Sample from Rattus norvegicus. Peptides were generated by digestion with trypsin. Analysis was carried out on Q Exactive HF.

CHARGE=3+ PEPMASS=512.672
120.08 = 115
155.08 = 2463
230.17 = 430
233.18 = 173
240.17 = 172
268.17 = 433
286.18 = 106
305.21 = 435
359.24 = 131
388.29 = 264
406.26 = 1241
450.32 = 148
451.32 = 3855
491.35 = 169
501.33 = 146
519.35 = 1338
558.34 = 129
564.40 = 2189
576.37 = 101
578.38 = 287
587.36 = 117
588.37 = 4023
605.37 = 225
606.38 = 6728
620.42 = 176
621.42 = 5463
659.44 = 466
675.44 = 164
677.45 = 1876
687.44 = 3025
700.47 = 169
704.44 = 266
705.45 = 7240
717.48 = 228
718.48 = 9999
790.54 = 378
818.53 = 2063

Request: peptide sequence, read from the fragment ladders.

The precursor appears at m/z 512.672 with charge 3+; its neutral mass is 1534.994 Da.

The y series is read from the C-terminus and starts from water plus a proton (19.018):
y1 451.32: +432.30 = K(+304.21)
y2 564.40: +113.08 = L/I
y3 621.42: +57.02 = G
y4 718.48: +97.06 = P
Whole peptide (MH+) minus the last y ion: 817.52 = a gap of unknown composition

Here is the b series, read from the N-terminus and starting from a proton (1.007):
b1 406.26: +405.25 = T with the terminal +304.21
b2 519.35: +113.09 = L/I
b3 606.38: +87.03 = S
b4 705.45: +99.07 = V
b5 818.53: +113.08 = L/I

[+304.2071]-TISVIPGLK[+304.2071] is the matched peptide, and its calculated mass is 1534.994 Da. The steps do not tell L from I, so the letters chosen there are not shown by the ladders.

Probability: 0.99
Marked peaks:
m/z 155.08: internal PG
m/z 268.17: internal IPG
m/z 305.21: tag ion
m/z 406.26: b1
m/z 451.32: y1
m/z 491.35: a2
m/z 501.33: b2-H2O
m/z 519.35: b2
m/z 564.40: y2
m/z 578.38: a3
m/z 588.37: b3-H2O
m/z 606.38: b3
m/z 621.42: y3
m/z 677.45: a4
m/z 687.44: b4-H2O
m/z 700.47: y4-H2O
m/z 705.45: b4
m/z 718.48: y4
m/z 790.54: a5
m/z 818.53: b5